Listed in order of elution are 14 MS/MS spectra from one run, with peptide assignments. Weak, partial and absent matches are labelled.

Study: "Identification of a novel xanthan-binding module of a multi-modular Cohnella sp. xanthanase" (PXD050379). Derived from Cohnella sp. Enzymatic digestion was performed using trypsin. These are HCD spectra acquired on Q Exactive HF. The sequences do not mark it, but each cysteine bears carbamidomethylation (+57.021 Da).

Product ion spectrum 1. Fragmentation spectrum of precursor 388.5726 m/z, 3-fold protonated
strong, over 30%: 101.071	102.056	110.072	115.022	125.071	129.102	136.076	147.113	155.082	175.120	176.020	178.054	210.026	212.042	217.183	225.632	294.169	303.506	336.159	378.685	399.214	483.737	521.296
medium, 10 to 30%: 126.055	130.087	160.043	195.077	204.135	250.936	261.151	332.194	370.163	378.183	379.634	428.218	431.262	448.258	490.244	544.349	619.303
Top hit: RHVGAVLVQGK
Confidence in the match: high
Monoisotopic mass: 1162.6935 Da; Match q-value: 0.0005; From protein: dCMP deaminase family protein (KB449_17120, A0ABT6TIP5)
Explained peaks:
147.113	y1
204.135	y2
332.194	y3
431.262	y4
544.349	y5
294.169	b2
225.632	b4++
521.296	b5
261.151	b5++
129.102	y1-H2O
130.087	y1-NH3
101.071	imm Q
110.072	imm H

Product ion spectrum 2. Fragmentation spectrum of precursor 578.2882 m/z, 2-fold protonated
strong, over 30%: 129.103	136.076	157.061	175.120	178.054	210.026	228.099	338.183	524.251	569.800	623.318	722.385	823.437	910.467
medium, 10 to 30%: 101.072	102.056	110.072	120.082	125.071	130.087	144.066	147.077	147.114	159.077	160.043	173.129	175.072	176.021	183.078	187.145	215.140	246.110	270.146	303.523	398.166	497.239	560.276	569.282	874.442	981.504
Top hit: SSASTVVADYR
Confidence in the match: high
Monoisotopic mass: 1154.5568 Da; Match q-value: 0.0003; From protein: Large ribosomal subunit protein uL10 (rplJ, A0ABT6T960)
Explained peaks:
175.120	y1
338.183	y2
524.251	y4
623.318	y5
722.385	y6
823.437	y7
910.467	y8
981.504	y9
175.072	b2
246.110	b3
157.061	b2-H2O
228.099	b3-H2O
147.077	a2
569.282	p-H2O++
159.077	int. SA
136.076	imm Y

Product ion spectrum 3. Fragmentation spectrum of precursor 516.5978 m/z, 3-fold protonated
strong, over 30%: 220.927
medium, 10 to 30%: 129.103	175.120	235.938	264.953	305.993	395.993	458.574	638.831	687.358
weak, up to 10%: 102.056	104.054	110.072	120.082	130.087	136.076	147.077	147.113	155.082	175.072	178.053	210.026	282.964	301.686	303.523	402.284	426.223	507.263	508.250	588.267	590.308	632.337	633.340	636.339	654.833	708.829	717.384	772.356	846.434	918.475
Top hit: SSPPGYLEDAEVKR
Confidence in the match: high
Monoisotopic mass: 1546.7627 Da; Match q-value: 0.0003; From protein: RNA polymerase sigma factor (sigF, A0ABT6TF10)
Explained peaks:
175.120	y1
402.284	y3
301.686	y5++
846.434	y7
590.308	y10++
638.831	y11++
426.223	y11+++
687.358	y12++
458.574	y12+++
175.072	b2
147.077	a2
102.056	imm E
136.076	imm Y

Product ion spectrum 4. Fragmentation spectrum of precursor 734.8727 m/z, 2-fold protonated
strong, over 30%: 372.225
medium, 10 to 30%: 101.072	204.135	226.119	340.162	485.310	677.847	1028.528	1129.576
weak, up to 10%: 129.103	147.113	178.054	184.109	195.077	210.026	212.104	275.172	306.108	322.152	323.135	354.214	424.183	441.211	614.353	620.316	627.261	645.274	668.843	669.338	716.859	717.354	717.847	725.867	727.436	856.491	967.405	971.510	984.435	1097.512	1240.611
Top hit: NPQTGDEIEIPAGK
Confidence in the match: high
Monoisotopic mass: 1467.7205 Da; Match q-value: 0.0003; From protein: HU family DNA-binding protein (KB449_10905, A0ABT6TF80)
Explained peaks:
147.113	y1
204.135	y2
275.172	y3
372.225	y4
485.310	y5
614.353	y6
727.436	y7
971.510	y9
1028.528	y10
1129.576	y11
677.847	y13++
212.104	b2
340.162	b3
441.211	b4
984.435	b9
1097.512	b10
129.103	y1-H2O
354.214	y4-H2O
1240.611	y12-NH3
620.316	y12-H2O++
668.843	y13-H2O++
669.338	y13-NH3++
195.077	b2-NH3
322.152	b3-H2O
323.135	b3-NH3
424.183	b4-NH3
967.405	b9-NH3
184.109	a2
725.867	p-H2O++
226.119	int. PQ
101.072	imm Q

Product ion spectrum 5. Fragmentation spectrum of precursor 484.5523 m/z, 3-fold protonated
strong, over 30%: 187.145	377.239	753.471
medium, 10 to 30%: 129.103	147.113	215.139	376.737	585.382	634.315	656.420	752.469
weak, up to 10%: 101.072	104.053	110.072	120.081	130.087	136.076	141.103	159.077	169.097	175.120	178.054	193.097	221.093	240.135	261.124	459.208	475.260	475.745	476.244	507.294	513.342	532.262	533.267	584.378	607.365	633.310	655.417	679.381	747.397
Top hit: QQFMHDDEFVR
Confidence in the match: low
Explained peaks:
175.120	y1
459.208	y7++
533.267	y4-NH3
101.072	a1
104.053	imm M
110.072	imm H
120.081	imm F

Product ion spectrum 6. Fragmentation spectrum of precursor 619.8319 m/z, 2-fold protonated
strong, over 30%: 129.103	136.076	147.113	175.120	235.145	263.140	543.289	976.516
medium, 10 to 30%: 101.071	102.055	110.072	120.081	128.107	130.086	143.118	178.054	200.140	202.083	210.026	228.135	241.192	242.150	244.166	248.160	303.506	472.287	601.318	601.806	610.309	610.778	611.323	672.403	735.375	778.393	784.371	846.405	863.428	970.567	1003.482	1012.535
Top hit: YVLQQDMITK
Confidence in the match: high
Monoisotopic mass: 1237.6377 Da; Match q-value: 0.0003; From protein: Carbohydrate ABC transporter substrate-binding protein (CUT1 family) (DFP98_101261, A0A3D9KTA2)
Explained peaks:
147.113	y1
248.160	y2
735.375	y6
863.428	y7
976.516	y8
263.140	b2
129.103	y1-H2O
130.086	y1-NH3
846.405	y7-NH3
235.145	a2
242.150	int. LQ
101.071	imm Q
136.076	imm Y

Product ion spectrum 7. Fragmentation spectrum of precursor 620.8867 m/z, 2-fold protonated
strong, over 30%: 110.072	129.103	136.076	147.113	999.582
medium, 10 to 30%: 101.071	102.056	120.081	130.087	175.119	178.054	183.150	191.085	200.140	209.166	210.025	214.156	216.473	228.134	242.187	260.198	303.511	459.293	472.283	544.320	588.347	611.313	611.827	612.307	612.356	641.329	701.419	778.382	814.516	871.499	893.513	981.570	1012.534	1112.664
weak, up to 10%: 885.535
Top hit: KLNALIEAQIK
Confidence in the match: high
Monoisotopic mass: 1239.7551 Da; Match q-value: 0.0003; From protein: DUF3298 and DUF4163 domain-containing protein (KB449_26520, A0ABT6TNY1)
Explained peaks:
147.113	y1
260.198	y2
459.293	y4
701.419	y6
814.516	y7
885.535	y8
999.582	y9
1112.664	y10
242.187	b2
981.570	b9
129.103	y1-H2O
130.087	y1-NH3
101.071	imm Q
102.056	imm E

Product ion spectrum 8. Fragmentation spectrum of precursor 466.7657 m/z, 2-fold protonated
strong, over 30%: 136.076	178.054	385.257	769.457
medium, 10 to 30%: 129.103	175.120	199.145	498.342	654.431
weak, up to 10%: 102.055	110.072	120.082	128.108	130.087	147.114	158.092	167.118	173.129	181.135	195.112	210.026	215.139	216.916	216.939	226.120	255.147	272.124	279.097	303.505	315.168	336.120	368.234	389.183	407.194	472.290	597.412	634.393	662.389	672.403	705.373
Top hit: YDGVIPLR
Confidence in the match: high
Monoisotopic mass: 931.5127 Da; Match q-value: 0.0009
Explained peaks:
175.120	y1
385.257	y3
498.342	y4
597.412	y5
654.431	y6
769.457	y7
279.097	b2
336.120	b3
158.092	y1-NH3
368.234	y3-NH3
272.124	int. DGV
136.076	imm Y

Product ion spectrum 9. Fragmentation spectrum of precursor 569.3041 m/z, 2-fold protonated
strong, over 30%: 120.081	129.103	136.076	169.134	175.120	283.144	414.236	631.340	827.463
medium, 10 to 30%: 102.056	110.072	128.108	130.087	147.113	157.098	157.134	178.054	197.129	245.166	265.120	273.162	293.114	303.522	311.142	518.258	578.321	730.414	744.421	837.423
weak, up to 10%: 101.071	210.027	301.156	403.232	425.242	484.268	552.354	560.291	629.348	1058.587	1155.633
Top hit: YFPVLDAQGK
Confidence in the match: high
Monoisotopic mass: 1136.5866 Da; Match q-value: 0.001; From protein: Glycine--tRNA ligase beta subunit (glyS, A0ABT6TID9)
Explained peaks:
147.113	y1
403.232	y4
518.258	y5
631.340	y6
730.414	y7
827.463	y8
414.236	y8++
311.142	b2
129.103	y1-H2O
130.087	y1-NH3
283.144	a2
560.291	p-H2O++
169.134	int. PV-CO
197.129	int. PV
425.242	int. PVLD
101.071	imm Q
120.081	imm F
136.076	imm Y

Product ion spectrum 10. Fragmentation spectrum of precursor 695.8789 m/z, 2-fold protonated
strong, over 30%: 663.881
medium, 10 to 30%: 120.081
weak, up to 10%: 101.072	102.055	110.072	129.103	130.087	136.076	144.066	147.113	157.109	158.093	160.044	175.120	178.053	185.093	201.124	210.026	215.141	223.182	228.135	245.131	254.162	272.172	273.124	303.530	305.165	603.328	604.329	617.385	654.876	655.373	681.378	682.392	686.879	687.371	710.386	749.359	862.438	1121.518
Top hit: RPELVDM(+15.99)VIFR
Confidence in the match: fairly high
Monoisotopic mass: 1389.7439 Da; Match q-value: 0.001
Explained peaks:
175.120	y1
681.378	y5
254.162	b2
710.386	b6
157.109	y1-H2O
158.093	y1-NH3
305.165	y2-NH3
682.392	a6
663.881	p-CH4SO++
686.879	p-H2O++
687.371	p-NH3++
102.055	imm E
120.081	imm F

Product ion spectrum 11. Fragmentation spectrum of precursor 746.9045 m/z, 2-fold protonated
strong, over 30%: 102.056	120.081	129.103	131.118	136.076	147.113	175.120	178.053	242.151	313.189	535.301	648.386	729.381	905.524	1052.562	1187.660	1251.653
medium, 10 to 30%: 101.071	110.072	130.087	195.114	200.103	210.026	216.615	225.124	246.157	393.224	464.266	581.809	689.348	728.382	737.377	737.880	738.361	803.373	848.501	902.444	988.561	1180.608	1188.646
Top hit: LQAQM(+15.99)GTVIAAFAR
Confidence in the match: high
Monoisotopic mass: 1491.7868 Da; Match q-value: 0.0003; From protein: Citrate synthase (citZ, A0ABT6TCM1)
Explained peaks:
175.120	y1
246.157	y2
393.224	y3
464.266	y4
535.301	y5
648.386	y6
848.501	y8
905.524	y9
1052.562	y10
1180.608	y11
1251.653	y12
242.151	b2
313.189	b3
988.561	y10-CH4SO
581.809	y11-H2O++
1187.660	y12-CH4SO
225.124	b2-NH3
200.103	int. QA
101.071	imm Q
120.081	imm F

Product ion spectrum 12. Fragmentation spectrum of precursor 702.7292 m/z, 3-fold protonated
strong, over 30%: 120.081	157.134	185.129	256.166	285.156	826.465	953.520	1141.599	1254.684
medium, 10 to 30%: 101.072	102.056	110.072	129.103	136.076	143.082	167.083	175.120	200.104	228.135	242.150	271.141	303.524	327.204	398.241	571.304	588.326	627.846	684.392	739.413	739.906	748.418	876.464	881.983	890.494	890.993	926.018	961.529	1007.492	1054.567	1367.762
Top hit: ALAAQGVQIISTGGTHALLER
Confidence in the match: high
Monoisotopic mass: 2105.1593 Da; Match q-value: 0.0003; From protein: Bifunctional purine biosynthesis protein PurH (purH, A0ABT6TPG8)
Explained peaks:
175.120	y1
953.520	y9
1054.567	y10
1141.599	y11
571.304	y11++
1254.684	y12
627.846	y12++
1367.762	y13
684.392	y13++
748.418	y14++
826.465	y16++
890.494	y17++
926.018	y18++
961.529	y19++
185.129	b2
256.166	b3
327.204	b4
739.413	b8
739.906	y14-NH3++
881.983	y17-NH3++
157.134	a2
143.082	int. AA
200.104	int. AQ
228.135	int. VQ
242.150	int. QI
271.141	int. AAQ
285.156	int. QGV
398.241	int. GVQI
101.072	imm Q
102.056	imm E
110.072	imm H
890.993	y17++ iso1

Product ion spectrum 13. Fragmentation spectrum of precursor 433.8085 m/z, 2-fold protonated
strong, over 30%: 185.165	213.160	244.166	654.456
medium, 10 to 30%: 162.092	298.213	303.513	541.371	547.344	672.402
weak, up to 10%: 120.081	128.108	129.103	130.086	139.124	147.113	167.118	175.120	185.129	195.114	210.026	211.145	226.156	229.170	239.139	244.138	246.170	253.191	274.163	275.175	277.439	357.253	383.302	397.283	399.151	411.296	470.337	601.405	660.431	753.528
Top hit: LVLALLPK
Confidence in the match: high
Monoisotopic mass: 865.6001 Da; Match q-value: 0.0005; From protein: Purine nucleoside phosphorylase (KB449_10605, A0ABT6TF25)
Explained peaks:
147.113	y1
244.166	y2
357.253	y3
470.337	y4
541.371	y5
654.456	y6
753.528	y7
213.160	b2
397.283	b4
129.103	y1-H2O
130.086	y1-NH3
226.156	y2-H2O
185.165	a2
185.129	int. LA
211.145	int. LP
298.213	int. LAL
411.296	int. LALL

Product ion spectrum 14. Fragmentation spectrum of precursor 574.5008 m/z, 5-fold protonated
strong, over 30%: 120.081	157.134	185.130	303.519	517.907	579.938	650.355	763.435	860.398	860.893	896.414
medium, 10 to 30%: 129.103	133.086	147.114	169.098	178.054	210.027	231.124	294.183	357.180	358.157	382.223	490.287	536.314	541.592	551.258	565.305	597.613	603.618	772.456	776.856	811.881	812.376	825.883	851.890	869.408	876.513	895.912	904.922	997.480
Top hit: LAPASDHHIEDLHNAGGVSAIINELFK
Confidence in the match: fairly high
Monoisotopic mass: 2867.4566 Da; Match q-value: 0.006
Explained peaks:
147.114	y1
294.183	y2
536.314	y4
650.355	y5
763.435	y6
382.223	y6++
876.513	y7
185.130	b2
129.103	y1-H2O
157.134	a2
357.180	int. INE
120.081	imm F